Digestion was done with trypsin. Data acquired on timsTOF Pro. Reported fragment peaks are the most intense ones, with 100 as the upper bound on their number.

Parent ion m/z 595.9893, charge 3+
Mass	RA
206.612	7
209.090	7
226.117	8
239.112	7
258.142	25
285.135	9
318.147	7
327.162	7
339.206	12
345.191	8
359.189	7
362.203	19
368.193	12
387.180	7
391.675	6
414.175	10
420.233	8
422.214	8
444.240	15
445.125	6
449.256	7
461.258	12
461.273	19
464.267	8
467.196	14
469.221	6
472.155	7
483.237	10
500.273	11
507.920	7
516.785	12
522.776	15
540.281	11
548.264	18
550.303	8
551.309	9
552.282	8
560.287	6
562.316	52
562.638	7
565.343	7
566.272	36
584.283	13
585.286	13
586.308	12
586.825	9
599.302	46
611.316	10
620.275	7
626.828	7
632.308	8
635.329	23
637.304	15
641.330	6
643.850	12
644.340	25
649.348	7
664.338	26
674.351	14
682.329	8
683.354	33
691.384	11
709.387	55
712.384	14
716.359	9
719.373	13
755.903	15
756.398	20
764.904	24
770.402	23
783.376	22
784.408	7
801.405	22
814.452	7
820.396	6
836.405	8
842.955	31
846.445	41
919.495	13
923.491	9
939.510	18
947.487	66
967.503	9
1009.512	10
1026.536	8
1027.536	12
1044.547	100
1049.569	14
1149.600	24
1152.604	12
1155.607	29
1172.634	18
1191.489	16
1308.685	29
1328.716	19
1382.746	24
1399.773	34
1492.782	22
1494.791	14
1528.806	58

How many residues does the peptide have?
Peptide length = 16 residues.

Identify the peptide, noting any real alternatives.
TGVELNKPTHFTVNTK - very strong, 99%

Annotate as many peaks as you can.
TH internal = 239.112, b3 = 258.142, HF internal = 285.135, a4 = 359.189, y3 = 362.203, b4 = 387.180, b8^2+ = 420.233, y4-17 = 444.240, y4 = 461.273, PTHF internal = 483.237, b5 = 500.273, y9^2+ = 522.776, y5 = 562.316, PTHFT internal = 584.283, y10^2+ = 586.825, y11-17^2+ = 635.329, y11^2+ = 643.850, PTHFTV internal = 683.354, y6-18 = 691.384, y6 = 709.387, y13-18^2+ = 755.903, y13-17^2+ = 756.398, y13^2+ = 764.904, y14^2+ = 814.452, y15^2+ = 842.955, y7 = 846.445, b9-17 = 923.491, y8 = 947.487, y9-18 = 1026.536, y9-17 = 1027.536, y9 = 1044.547, y10-17 = 1155.607, y10 = 1172.634, y12-17 = 1382.746, y12 = 1399.773, y13 = 1528.806